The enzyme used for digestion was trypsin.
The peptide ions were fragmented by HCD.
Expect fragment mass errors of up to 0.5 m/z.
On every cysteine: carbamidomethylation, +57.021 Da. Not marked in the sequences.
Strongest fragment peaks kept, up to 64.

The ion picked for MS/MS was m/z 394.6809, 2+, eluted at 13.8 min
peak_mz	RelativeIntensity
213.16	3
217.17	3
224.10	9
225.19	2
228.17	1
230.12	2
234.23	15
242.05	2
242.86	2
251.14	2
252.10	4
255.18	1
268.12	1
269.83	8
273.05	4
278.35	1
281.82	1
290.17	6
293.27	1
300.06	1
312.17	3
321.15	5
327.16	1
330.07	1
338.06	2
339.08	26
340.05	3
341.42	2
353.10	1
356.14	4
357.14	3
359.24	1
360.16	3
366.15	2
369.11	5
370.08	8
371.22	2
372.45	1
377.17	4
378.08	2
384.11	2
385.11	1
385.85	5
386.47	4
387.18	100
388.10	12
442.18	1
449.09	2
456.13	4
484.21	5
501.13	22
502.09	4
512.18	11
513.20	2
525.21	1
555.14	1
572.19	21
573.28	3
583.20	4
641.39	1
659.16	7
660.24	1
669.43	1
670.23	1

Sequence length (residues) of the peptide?
Residues: 7.

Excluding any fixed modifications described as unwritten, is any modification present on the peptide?
Modifications to report: none.

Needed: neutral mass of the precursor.
Mass (neutral) 787.347 Da, computed as (m/z − 1.00728) × 2.

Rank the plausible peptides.
ESANPDR
ID confidence: firm, 99%
Runners-up: n/a

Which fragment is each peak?
b2 = 217.17, y2-NH3 = 273.05, y2 = 290.17, y3-H2O = 369.11, y3-NH3 = 370.08, y3-NH3 M+1 = 371.22, b4-H2O = 384.11, y3 = 387.18, y3 M+1 = 388.10, y4-NH3 = 484.21, y4 = 501.13, y4 M+1 = 502.09, y5 = 572.19, y5 M+1 = 573.28, y6 = 659.16, y6 M+1 = 660.24